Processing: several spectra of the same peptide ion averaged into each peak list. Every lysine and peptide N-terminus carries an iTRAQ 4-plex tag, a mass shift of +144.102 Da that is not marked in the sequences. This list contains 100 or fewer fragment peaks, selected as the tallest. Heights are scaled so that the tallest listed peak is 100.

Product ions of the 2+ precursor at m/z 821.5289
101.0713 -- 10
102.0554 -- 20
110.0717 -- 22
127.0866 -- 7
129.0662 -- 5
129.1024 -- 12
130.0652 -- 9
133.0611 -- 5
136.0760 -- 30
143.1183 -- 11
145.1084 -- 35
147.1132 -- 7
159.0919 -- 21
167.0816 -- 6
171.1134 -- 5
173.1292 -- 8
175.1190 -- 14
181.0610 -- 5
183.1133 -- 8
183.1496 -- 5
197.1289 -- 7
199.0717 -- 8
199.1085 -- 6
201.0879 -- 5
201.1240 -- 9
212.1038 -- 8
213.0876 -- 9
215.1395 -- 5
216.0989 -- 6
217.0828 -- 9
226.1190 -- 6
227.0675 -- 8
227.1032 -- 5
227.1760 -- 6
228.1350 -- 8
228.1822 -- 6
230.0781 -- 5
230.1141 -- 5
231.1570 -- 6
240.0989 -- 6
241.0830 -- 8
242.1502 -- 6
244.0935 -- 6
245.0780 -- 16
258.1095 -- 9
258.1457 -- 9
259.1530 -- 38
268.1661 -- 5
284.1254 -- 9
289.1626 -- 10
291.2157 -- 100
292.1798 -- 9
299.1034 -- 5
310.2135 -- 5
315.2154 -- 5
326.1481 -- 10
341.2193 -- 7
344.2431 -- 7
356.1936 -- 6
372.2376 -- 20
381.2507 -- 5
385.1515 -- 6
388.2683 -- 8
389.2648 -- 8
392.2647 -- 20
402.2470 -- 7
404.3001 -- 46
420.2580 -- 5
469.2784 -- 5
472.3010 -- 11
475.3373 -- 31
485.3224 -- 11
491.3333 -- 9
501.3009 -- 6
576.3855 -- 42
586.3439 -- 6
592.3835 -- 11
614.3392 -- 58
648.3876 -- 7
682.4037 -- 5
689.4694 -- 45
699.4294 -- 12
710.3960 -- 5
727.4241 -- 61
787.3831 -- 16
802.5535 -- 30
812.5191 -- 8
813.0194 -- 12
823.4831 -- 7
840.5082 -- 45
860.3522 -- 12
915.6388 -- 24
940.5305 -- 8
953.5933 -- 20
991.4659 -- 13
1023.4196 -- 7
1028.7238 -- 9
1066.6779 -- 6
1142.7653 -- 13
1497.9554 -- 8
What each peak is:
291.2157: y1
404.3001: y2
475.3373: y3
576.3855: y4
689.4694: y5
802.5535: y6
915.6388: y7
1028.7238: y8
1142.7653: y9
259.1530: b1
372.2376: b2
614.3392: b4
727.4241: b5
840.5082: b6
953.5933: b7
1066.6779: b8
710.3960: b5-NH3
823.4831: b6-NH3
231.1570: a1
344.2431: a2
472.3010: a3
586.3439: a4
699.4294: a5
812.5191: parent-H2O^2+
813.0194: parent-NH3^2+
197.1289: int(LT-H2O)
215.1395: int(LT)
227.1760: int(LL)
228.1350: int(NL)
242.1502: int(LQ)
341.2193: int(NLL)
356.1936: int(LQN)
469.2784: int(LQNL)
101.0713: imm Q
145.1084: cleaved tag
Candidates: {"NLQNLLILTAIK": "secure"}
Modified residues: only the fixed ones
Monoisotopic mass: 1641.0433 Da
Backbone bonds with an ion: 11 of 11

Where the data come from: The material is from Plasmodium falciparum. Fragmentation method: HCD.